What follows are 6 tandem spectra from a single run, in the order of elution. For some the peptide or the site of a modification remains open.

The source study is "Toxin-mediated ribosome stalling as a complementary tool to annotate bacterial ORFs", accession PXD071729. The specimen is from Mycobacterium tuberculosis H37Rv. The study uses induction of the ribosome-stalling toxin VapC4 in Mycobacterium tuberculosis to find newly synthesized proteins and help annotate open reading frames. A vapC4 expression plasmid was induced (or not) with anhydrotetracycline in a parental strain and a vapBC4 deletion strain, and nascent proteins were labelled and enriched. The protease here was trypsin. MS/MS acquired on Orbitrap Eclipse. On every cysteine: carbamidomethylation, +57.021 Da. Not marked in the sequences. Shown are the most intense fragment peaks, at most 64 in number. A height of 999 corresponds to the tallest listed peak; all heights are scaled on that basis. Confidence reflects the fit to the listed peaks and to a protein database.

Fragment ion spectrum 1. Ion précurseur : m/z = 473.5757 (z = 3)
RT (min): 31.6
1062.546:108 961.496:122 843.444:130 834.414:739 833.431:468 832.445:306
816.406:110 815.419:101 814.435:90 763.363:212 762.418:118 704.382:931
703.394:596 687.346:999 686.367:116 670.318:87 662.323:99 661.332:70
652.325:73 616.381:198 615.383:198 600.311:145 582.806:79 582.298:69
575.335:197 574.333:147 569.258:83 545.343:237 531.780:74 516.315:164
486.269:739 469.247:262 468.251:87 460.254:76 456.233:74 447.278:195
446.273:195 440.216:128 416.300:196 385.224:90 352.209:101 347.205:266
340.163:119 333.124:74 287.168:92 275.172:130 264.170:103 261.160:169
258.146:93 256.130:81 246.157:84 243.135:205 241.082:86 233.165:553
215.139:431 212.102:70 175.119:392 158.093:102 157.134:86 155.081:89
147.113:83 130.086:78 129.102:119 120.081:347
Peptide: PGTTTEESAELKR
Certainty: leaning
Also possible: PGTTTEESAEIKR (doubtful)
Mass alone cannot separate the I and L versions.
Marked peaks (best match):
ion	m/z
b2	155.081
y1-17	158.093
y1	175.119
b3	256.130
y4-18^2+	264.170
y6^2+	352.209
y3	416.300
b5-18	440.216
y9^2+	531.780
y4	545.343
b6-18	569.258
y10^2+	582.298
y5	616.381
y12-18^2+	652.325
y12^2+	661.332
y7-18	814.435
y7-17	815.419
y7	832.445
y8	961.496
y9	1062.546

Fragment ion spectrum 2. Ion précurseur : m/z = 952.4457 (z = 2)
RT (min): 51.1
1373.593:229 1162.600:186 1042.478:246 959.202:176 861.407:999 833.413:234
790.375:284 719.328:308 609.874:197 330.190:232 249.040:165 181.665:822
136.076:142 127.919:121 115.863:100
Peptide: RSATSTDAAPGAGDDLNQGV via the M+1 peak
Certainty: tentative
Also possible: n/a
Marked peaks:
ion	m/z
b7	719.328
b8	790.375
a9	833.413
b9	861.407
y11	1042.478
b15	1373.593

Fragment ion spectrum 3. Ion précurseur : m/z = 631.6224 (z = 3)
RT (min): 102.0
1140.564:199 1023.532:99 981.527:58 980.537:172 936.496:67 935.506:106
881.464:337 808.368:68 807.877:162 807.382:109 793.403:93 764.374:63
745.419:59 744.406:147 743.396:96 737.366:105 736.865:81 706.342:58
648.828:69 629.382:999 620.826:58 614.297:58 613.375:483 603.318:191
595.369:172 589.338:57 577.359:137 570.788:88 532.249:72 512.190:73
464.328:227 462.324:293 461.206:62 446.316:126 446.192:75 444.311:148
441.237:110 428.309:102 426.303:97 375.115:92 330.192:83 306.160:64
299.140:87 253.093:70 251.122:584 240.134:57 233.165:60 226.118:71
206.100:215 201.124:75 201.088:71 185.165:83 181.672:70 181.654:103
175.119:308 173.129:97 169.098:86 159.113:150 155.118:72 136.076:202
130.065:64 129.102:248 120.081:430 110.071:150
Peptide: MFSDDGVCVHDPLIMR via the M+1 peak
Certainty: confident
Also possible: n/a
Formula: C80H126N22O25S3 | Calculated monoisotopic mass: 1890.8427 Da | Order taken from the database: M1-F2, S3-D4, G6-V7, P12-I14
Marked peaks:
ion	m/z
imm. H	110.071
imm. F	120.081
y1	175.119
a2	251.122
HD internal	253.093
y2	306.160
SDDG internal	375.115
y7^2+	441.237
CVHD internal	512.190
y9^2+	570.788
y5	629.382
y11^2+	648.828
y12^2+	706.342
y6	744.406
y14^2+	807.382
y14^2+ isotope	807.877
y7	881.464
y8	980.537
y9	1140.564

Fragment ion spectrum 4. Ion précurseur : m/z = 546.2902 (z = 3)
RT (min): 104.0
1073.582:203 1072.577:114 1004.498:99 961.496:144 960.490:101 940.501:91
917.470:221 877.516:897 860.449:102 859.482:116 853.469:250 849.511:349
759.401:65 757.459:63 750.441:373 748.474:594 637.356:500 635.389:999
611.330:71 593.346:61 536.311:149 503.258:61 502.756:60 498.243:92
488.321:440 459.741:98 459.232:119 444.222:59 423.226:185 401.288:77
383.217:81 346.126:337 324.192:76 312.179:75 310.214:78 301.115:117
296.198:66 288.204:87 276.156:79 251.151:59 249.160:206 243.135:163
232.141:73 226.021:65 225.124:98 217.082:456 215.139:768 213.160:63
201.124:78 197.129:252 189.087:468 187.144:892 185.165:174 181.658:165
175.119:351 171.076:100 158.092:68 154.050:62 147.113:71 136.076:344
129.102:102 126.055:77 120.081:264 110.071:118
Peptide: TLLGTFSPYM[Oxidation]VVHR
Certainty: tentative
Also possible: n/a
Marked peaks:
ion	m/z
imm. H	110.071
imm. F	120.081
imm. Y	136.076
y1-17	158.092
y1	175.119
a2	187.144
b2-18	197.129
b2	215.139
b3-18	310.214
y2	312.179
y7^2+	459.232
y8^2+	502.756
y8^2+ isotope	503.258
y13-18^2+	759.401
y7-64	853.469
y7	917.470
y8-64	940.501
y8	1004.498

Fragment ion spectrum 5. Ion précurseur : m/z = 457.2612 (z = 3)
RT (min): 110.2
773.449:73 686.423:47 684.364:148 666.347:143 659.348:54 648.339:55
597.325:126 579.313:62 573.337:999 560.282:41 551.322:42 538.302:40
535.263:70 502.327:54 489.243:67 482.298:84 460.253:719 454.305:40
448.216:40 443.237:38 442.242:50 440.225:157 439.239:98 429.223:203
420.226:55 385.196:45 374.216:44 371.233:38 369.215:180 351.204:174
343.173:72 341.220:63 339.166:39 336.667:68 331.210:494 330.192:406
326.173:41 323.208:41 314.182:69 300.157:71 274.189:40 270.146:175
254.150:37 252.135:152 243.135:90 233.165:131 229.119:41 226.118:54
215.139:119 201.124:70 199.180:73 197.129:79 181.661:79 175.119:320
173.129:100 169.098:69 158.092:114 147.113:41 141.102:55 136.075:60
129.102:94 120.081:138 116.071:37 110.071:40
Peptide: PATVLDSILEGVR
Certainty: confident
Also possible: n/a
Formula: C60H104N16O20 | Calculated monoisotopic mass: 1368.7613 Da | Precursor mass error: +0.4 ppm | Order taken from the database: P1-A2
Marked peaks:
ion	m/z
a2	141.102
y1-17	158.092
b2	169.098
TV-28 internal	173.129
y1	175.119
TV internal	201.124
LE-28 internal	215.139
LD internal	229.119
LE internal	243.135
b3-18	252.135
b3	270.146
y2	274.189
LEG internal	300.157
y3-17	314.182
y3	331.210
a4	341.220
b4-18	351.204
b4	369.215
y4-18	442.242
a5	454.305
y4	460.253
b5	482.298
y5	573.337
b6-18	579.313
b6	597.325
b7-18	666.347
b7	684.364
y6	686.423
y7	773.449

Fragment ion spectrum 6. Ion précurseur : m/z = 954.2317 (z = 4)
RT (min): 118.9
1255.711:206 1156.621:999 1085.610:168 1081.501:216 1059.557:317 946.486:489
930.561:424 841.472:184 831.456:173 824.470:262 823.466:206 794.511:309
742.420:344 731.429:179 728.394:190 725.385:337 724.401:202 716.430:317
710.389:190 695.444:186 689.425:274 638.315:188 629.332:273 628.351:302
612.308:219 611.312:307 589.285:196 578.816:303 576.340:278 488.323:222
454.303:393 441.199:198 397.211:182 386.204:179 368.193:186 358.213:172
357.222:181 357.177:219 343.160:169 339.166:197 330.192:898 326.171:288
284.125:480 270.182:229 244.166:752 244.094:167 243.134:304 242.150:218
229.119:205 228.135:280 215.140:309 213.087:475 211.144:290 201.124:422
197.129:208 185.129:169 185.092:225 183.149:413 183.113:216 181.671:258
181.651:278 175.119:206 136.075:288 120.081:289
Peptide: DLPADISTATLNETIDELNANPDCTGYIVQLPLPK via the M+2 peak
Certainty: tentative
Also possible: n/a
Marked peaks:
ion	m/z
imm. Y	136.075
a2	201.124
b2	229.119
y2	244.166
b3	326.171
b4	397.211
y4	454.303
y6	695.444
y7	794.511